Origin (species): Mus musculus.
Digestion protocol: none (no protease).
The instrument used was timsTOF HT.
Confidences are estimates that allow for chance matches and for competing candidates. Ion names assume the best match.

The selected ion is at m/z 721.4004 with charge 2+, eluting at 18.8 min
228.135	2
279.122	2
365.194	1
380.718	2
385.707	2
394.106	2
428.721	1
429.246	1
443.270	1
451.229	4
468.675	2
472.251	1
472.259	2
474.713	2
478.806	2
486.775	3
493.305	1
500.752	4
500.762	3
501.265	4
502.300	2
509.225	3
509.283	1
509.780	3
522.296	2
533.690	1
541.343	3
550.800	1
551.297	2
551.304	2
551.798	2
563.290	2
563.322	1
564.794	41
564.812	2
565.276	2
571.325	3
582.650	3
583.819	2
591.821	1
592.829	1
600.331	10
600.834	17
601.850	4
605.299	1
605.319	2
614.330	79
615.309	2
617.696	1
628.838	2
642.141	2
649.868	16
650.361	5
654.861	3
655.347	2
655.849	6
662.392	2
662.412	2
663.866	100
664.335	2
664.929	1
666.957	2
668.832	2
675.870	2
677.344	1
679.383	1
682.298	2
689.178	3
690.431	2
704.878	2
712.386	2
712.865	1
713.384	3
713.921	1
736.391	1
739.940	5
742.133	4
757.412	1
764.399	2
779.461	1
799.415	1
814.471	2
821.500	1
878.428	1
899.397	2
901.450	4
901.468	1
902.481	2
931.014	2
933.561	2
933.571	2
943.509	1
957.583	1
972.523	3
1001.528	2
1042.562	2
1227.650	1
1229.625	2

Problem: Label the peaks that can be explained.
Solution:
541.343	y5+
933.561	y8+ +RVH
509.225	b4+
764.399	b6+ +RV
901.450	b7+ +H
451.229	b7++
500.762	b8++ +V
564.794	b9++ +Q
1227.650	b10+ +V
614.330	b10++
663.866	b11++ +V
380.718	y7-NH3++
655.849	y11-NH3++
605.319	b10-H2O++
654.861	b11-H2O++
655.347	b11-NH3++
712.386	prec-H2O++
228.135	int. VQ
365.194	int. HVQ
501.265	b8++ M+1

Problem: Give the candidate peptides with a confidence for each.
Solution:
#1 NAWHRVHVQVVP, secure

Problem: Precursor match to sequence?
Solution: We calculate m/z 721.3942, so the error is +8.6 ppm.

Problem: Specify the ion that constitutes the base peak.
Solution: The signal at m/z 663.866 corresponds to b11++, namely the first 11 residues (NAWHRVHVQVV), charge 2+.